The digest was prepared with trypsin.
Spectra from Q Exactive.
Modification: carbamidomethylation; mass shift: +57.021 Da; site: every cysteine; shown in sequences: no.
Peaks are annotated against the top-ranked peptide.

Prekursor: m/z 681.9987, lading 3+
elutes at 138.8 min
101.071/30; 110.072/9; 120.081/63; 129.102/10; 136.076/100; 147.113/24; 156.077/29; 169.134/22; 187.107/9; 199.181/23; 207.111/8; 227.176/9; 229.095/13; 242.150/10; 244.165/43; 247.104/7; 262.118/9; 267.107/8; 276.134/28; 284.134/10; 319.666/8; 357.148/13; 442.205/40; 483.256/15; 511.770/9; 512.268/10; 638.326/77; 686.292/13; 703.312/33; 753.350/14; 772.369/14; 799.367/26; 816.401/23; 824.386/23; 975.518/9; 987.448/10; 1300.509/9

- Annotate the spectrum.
  101.071 (imm Q), 110.072 (imm H), 120.081 (imm F), 136.076 (imm Y), 156.077 (y1), 187.107 (int VS), 199.181 (int LL-CO), 227.176 (int LL), 229.095 (b2), 242.150 (int LQ), 267.107 (y2-NH3), 276.134 (int QF), 284.134 (y2), 319.666 (y6²⁺), 357.148 (b3), 442.205 (y4), 483.256 (int PVSAQ), 638.326 (y6), 686.292 (b6-NH3), 703.312 (b6), 753.350 (y7), 799.367 (b7-NH3), 816.401 (b7), 824.386 (y8), 987.448 (y9)

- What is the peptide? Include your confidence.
  #1 NNQFQALLQYADPVSAQH: 0.99

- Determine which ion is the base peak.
  For m/z 136.076, the assignment is imm Y: the immonium ion of tyrosine.

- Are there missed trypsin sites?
  There are none.

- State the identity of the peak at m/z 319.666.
  m/z 319.666 corresponds to y6²⁺, i.e. the last 6 residues (PVSAQH), charge 2+.

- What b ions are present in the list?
  b2, b3, b6 and b7.